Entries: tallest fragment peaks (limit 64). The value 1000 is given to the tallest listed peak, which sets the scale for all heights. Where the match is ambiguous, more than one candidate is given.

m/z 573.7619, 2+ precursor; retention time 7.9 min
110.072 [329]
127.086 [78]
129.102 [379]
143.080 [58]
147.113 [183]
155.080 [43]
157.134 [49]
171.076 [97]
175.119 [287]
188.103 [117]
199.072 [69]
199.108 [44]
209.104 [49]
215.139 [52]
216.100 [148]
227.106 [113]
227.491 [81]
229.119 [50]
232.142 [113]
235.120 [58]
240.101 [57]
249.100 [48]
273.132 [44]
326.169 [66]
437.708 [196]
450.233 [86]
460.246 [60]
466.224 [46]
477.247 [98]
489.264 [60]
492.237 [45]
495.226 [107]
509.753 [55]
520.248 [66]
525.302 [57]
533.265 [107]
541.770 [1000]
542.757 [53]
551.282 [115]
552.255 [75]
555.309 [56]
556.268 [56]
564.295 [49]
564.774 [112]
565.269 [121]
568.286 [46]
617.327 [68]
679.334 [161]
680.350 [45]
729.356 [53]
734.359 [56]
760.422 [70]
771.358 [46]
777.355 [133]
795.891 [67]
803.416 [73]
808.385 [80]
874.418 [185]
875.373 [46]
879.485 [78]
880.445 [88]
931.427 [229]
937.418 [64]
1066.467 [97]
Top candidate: NTGPC(+57.02)QEAAAK
Probability correct: 99%
Calculated mass: 1145.5135 Da
Mass error: -3.7 ppm
Explained intensity: 26%
Cleavages seen: 6 of 10
Protein match: serine C-palmitoyltransferase (SPTLC2, A5PKM3)
Species: Bos taurus
Order not fixed by the main ion series: N1-T2, E7-A10
Peaks accounted for: 129.102 is y1-H2O, 931.427 is y9, 437.708 is y8++, 874.418 is y8, 147.113 is y1, 216.100 is b2, 777.355 is y7, 188.103 is a2, 199.072 is b2-NH3, 617.327 is y6, 489.264 is y5, 466.224 is y9++
Another precursor seems to contribute: KPEVAKEEEGATSSTR, charge 3, m/z 573.62; its peaks: 175.119 is y1, 450.233 is y4, 525.302 is b5, 551.282 is y5, 679.334 is y7, 937.418 is y9, 1066.467 is y10

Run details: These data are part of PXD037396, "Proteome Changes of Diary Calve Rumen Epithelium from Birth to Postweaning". Source species: Bos taurus. Protease used: trypsin. The measurements used Q Exactive HF as the mass spectrometer and HCD for fragmentation.